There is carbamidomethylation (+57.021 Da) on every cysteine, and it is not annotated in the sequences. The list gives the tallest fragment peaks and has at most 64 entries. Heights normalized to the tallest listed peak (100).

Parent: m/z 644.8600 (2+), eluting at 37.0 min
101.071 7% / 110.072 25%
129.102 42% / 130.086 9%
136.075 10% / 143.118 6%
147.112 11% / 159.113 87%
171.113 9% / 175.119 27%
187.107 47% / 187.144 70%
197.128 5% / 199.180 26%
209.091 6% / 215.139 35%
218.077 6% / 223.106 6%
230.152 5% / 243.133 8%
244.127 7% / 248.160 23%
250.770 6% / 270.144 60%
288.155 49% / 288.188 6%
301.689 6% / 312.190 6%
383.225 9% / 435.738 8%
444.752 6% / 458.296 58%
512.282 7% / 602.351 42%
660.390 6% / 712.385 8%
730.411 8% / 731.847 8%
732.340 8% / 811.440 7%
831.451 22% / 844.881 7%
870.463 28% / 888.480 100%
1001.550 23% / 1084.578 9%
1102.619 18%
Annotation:
147.112: y1
248.160: y2
458.296: y4
602.351: y6
730.411: y7
831.451: y8
888.480: y9
1001.550: y10
1102.619: y11
187.107: b2
288.155: b3
129.102: y1-H2O
130.086: y1-NH3
230.152: y2-H2O
712.385: y7-H2O
870.463: y9-H2O
435.738: y9-H2O++
270.144: b3-H2O
383.225: b4-H2O
159.113: a2
143.118: internal-LG-CO
171.113: internal-LG
187.144: internal-TL-CO
197.128: internal-TL-H2O
215.139: internal-TL
312.190: internal-PIT
101.071: Q immonium
Best candidate: SVTLGTQGSPITK - 99%
Precursor mass error: +1.6 ppm
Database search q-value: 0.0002
From protein: Rho guanine nucleotide exchange factor 17 (ARHGEF17, Q96PE2)
Protein positions: 1811-1823

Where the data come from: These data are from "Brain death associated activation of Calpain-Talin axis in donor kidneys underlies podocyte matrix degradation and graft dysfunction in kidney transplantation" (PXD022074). This sample is of Homo sapiens origin. Digestion enzyme: trypsin. The data come from Q Exactive HF.